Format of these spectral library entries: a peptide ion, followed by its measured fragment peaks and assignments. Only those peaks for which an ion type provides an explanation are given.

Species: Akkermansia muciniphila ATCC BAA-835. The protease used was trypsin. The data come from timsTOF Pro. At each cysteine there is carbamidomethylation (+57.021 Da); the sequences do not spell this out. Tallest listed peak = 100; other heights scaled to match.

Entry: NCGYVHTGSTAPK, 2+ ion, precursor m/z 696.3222
moz=244.166; ab=3; ann=y2 | moz=275.082; ab=3; ann=b2 | moz=332.103; ab=2; ann=b3
moz=467.169; ab=2; ann=a4 | moz=495.164; ab=4; ann=b4 | moz=560.302; ab=2; ann=y6
moz=566.237; ab=1; ann=b11-NH3^2+ | moz=594.234; ab=2; ann=b5 | moz=661.350; ab=4; ann=y7
moz=687.309; ab=5; ann=precursor-H2O^2+ | moz=731.290; ab=2; ann=b6 | moz=798.410; ab=9; ann=y8
moz=832.336; ab=1; ann=b7 | moz=897.476; ab=4; ann=y9 | moz=1117.564; ab=4; ann=y11
moz=1148.473; ab=2; ann=b11 | moz=1277.594; ab=4; ann=y12 | moz=1391.634; ab=100; ann=precursor
Confidence: 99%

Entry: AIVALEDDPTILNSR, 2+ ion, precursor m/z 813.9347
moz=284.198; ab=36; ann=b3 | moz=355.232; ab=74; ann=b4 | moz=376.195; ab=33; ann=y3
moz=440.321; ab=23; ann=a5 | moz=468.316; ab=71; ann=b5 | moz=489.274; ab=100; ann=y4
moz=597.363; ab=32; ann=b6 | moz=627.818; ab=11; ann=y11-H2O^2+ | moz=628.306; ab=7; ann=y11-NH3^2+
moz=672.344; ab=13; ann=y12^2+ | moz=800.459; ab=60; ann=y7 | moz=827.408; ab=29; ann=b8
moz=915.484; ab=35; ann=y8 | moz=1025.531; ab=17; ann=b10 | moz=1030.521; ab=40; ann=y9
moz=1159.566; ab=28; ann=y10 | moz=1442.740; ab=83; ann=y13
Confidence: 99%

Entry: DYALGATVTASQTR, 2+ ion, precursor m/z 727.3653
moz=251.103; ab=53; ann=a2 | moz=276.164; ab=3; ann=y2 | moz=279.100; ab=56; ann=b2
moz=322.136; ab=3; ann=a3 | moz=350.133; ab=88; ann=b3 | moz=404.224; ab=3; ann=y3
moz=458.748; ab=3; ann=y9-H2O^2+ | moz=463.217; ab=15; ann=b4 | moz=474.226; ab=4; ann=y4-NH3
moz=491.260; ab=12; ann=y4 | moz=520.242; ab=7; ann=b5 | moz=545.262; ab=4; ann=y5-NH3
moz=562.290; ab=13; ann=y5 | moz=579.311; ab=2; ann=y12-H2O^2+ | moz=588.321; ab=2; ann=y12^2+
moz=591.277; ab=16; ann=b6 | moz=663.340; ab=100; ann=y6 | moz=674.313; ab=7; ann=b7-H2O
moz=692.322; ab=12; ann=b7 | moz=718.360; ab=5; ann=precursor-H2O^2+ | moz=718.855; ab=5; ann=precursor-NH3^2+
moz=762.408; ab=66; ann=y7 | moz=773.377; ab=4; ann=b8-H2O | moz=791.398; ab=3; ann=b8
moz=863.454; ab=67; ann=y8 | moz=874.422; ab=2; ann=b9-H2O | moz=934.491; ab=47; ann=y9
moz=974.485; ab=3; ann=y10-NH3 | moz=991.513; ab=88; ann=y10 | moz=1086.593; ab=12; ann=y11-H2O
moz=1104.595; ab=7; ann=y11 | moz=1175.630; ab=6; ann=y12
Confidence: 99%